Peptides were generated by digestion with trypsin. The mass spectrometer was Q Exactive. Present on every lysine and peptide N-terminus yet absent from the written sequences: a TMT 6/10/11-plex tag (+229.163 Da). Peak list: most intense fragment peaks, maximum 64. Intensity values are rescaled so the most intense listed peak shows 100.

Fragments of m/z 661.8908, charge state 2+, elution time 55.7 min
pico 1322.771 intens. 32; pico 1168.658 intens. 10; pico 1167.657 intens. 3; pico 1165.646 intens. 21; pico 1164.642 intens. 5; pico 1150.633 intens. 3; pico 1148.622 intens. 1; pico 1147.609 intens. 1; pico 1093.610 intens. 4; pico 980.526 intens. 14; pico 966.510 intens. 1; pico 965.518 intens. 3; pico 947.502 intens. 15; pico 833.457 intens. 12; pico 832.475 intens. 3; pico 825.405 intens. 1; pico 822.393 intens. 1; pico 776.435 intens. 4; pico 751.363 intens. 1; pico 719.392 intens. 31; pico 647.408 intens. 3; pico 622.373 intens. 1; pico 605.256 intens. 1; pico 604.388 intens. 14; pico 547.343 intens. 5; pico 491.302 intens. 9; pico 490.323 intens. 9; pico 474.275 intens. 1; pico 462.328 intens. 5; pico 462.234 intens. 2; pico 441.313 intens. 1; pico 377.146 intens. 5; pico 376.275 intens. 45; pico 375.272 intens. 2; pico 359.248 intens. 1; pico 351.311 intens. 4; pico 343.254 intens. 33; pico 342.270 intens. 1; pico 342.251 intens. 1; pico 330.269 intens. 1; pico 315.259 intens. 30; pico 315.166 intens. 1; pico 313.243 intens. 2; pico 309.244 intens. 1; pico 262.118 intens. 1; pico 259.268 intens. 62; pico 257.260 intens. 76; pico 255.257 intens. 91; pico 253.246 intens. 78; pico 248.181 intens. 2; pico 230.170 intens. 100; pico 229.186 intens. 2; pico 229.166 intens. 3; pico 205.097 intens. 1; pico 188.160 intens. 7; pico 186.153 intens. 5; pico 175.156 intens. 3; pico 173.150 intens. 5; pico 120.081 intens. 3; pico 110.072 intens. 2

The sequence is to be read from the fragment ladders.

The precursor appears at m/z 661.8908 with charge 2+; its neutral mass is 1321.767 Da.

y ladder (C-terminus first), start = water + proton (19.018):
y1 376.275: +357.257 = K(+229.16)
y2 491.302: +115.027 = D
y3 604.388: +113.086 = L/I
y5 776.435: +172.047 = a gap, perhaps D + G
y6 833.457: +57.022 = G
y7 980.526: +147.069 = F
Last y -> MH+ (whole peptide): 342.25 = L/I with the terminal +229.16

Reading from the N-terminal end, the b series starts at a proton (1.007):
b1 343.254: +342.247 = L/I with the terminal +229.16
b2 490.323: +147.069 = F
b3 547.343: +57.020 = G
b5 719.392: +172.049 = a gap, perhaps D + G
b6 832.475: +113.083 = L/I
b7 947.502: +115.027 = D
Gap between the last b ion and the whole peptide (MH+, less water): 357.26 = K(+229.16)

Together the steps give LFG<gap 172.049>LDK, with each open stretch written as its mass. L = Leu or Ile.

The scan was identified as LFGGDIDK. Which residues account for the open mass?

172.049 Da is GD, whose residues add up to 172.048.
Its calculated mass is 1321.765 Da, and the precursor gives 1321.767.

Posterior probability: 98%
Assigned peaks: immonium F = 120.081, intact tag = 230.170, internal FGG = 262.118, a1 = 315.259, b1 = 343.254, y1-NH3 = 359.248, y1 = 376.275, internal FGGD = 377.146, a2 = 462.328, y2-NH3 = 474.275, b2 = 490.323, y2 = 491.302, b3 = 547.343, y3 = 604.388, b5 = 719.392, y5 = 776.435, b6 = 832.475, y6 = 833.457, b7 = 947.502, y7 = 980.526, precursor = 1322.771